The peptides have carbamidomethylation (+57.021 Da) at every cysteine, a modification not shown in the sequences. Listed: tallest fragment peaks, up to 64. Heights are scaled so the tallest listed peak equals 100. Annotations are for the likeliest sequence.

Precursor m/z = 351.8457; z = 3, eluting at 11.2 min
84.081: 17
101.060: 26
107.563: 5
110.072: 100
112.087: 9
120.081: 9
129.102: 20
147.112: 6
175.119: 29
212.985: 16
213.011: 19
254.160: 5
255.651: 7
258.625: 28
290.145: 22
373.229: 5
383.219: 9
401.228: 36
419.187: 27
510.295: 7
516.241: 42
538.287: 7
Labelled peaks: 110.072: Imm-H, 516.241: y4+, 401.228: b3+, 175.119: y1+, 258.625: y4++, 419.187: y3+, 290.145: y2+, 120.081: Imm-F, 383.219: b3-H2O+, 112.087: Imm-R-NH3, 510.295: a4+, 538.287: b4+, 254.160: b2+
Leading candidate: RPFHPEDR [99%]
Modified residues: none
Elemental formula: C46H68N16O13
Theoretical neutral mass: 1052.5152 Da
Precursor error: +0.1 ppm
Intensity explained: 73%
Bonds covered: 6 of 7
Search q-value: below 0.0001
Protein match: Uncharacterized protein (DPMN_012858, A0A9D4N7S5)
Protein's organism: Dreissena polymorpha
Order taken from the database: R1-P2

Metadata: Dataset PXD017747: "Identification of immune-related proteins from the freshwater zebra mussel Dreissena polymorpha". The sample comes from Dreissena polymorpha. Enzyme: trypsin. Recorded on Q Exactive HF.